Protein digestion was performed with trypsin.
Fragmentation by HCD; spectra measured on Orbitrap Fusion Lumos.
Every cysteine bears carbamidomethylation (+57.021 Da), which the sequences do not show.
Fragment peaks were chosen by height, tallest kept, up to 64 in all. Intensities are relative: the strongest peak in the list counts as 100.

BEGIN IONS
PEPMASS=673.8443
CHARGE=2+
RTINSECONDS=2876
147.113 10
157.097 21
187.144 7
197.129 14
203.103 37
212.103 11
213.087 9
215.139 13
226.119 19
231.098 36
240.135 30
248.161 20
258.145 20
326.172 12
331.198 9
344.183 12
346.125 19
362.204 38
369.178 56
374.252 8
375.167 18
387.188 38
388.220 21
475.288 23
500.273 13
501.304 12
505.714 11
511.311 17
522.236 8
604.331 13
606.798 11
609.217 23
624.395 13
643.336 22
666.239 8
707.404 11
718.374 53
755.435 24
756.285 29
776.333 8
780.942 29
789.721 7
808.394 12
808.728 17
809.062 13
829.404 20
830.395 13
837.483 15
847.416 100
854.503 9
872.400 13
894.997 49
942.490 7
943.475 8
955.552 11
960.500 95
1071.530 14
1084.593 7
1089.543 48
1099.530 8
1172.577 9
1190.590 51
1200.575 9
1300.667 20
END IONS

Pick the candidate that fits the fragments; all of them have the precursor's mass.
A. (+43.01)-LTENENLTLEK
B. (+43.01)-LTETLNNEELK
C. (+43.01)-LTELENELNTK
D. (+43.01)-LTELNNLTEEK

The peptide is (+43.01)-LTELENELNTK (C). b and y ions that find a matching peak: 9 for A, 9 for B, 17 for C and 12 for D.

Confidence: high, 90%
Interpreted peaks: [(147.113, "y1"), (248.161, "y2"), (362.204, "y3"), (475.288, "y4"), (604.331, "y5"), (718.374, "y6"), (847.416, "y7"), (960.500, "y8"), (1089.543, "y9"), (1190.590, "y10"), (157.097, "b1"), (258.145, "b2"), (387.188, "b3"), (500.273, "b4"), (872.400, "b7"), (1099.530, "b9"), (1200.575, "b10"), (829.404, "y7-H2O"), (830.395, "y7-NH3"), (942.490, "y8-H2O"), (943.475, "y8-NH3"), (1071.530, "y9-H2O"), (1172.577, "y10-H2O"), (240.135, "b2-H2O"), (369.178, "b3-H2O"), (203.103, "internal TE-CO"), (213.087, "internal TE-H2O"), (231.098, "internal TE"), (326.172, "internal TEL-H2O"), (344.183, "internal TEL")]